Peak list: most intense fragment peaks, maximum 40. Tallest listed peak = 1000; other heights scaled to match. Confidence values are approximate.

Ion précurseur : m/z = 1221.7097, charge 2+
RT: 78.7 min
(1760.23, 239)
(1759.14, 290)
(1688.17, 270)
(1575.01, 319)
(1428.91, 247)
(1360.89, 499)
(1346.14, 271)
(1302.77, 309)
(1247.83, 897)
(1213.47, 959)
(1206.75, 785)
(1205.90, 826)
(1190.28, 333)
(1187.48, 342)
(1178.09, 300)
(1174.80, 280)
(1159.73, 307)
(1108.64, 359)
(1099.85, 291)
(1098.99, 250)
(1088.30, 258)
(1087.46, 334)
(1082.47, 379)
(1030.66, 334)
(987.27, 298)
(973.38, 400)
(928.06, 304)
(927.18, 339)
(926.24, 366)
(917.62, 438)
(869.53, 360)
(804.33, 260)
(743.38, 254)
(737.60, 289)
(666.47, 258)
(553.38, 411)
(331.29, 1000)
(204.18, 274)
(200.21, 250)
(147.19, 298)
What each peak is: 147.19: y1 +K; 331.29: y3 +PS; 1247.83: y11; 1360.89: y12 +L; 1688.17: y16; 1759.14: y17 +A; 987.27: y19^2 +TI; 1108.64: y22^2 +GSV; 869.53: b9; 1099.85: y22-H2O^2; 553.38: b6-H2O; 666.47: b7-H2O; 737.60: b8-H2O; 1760.23: y17 isotope
ID: LLGSVTIANGGVLPNIHQTLLPSK, 90%
PTMs: none
Chemical formula: C110H188N30O32
Mass error: +1.7 ppm
Explained intensity: 37%
Bonds covered: 9 of 23
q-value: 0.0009
Precursor neutral mass: 2441.405 Da
Residues whose order the peaks leave open: G3-V5, T6-I7, G10-V12, P14-L21, P22-S23

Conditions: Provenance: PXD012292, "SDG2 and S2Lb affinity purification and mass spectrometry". The sample was taken from Arabidopsis thaliana. Sample conditions: material: seedlings; time: 10 days old. Peptides were produced with trypsin as the protease. The experiment used Orbitrap Fusion as its mass spectrometer. Low-resolution MS/MS; allow 0.5 m/z on fragment masses.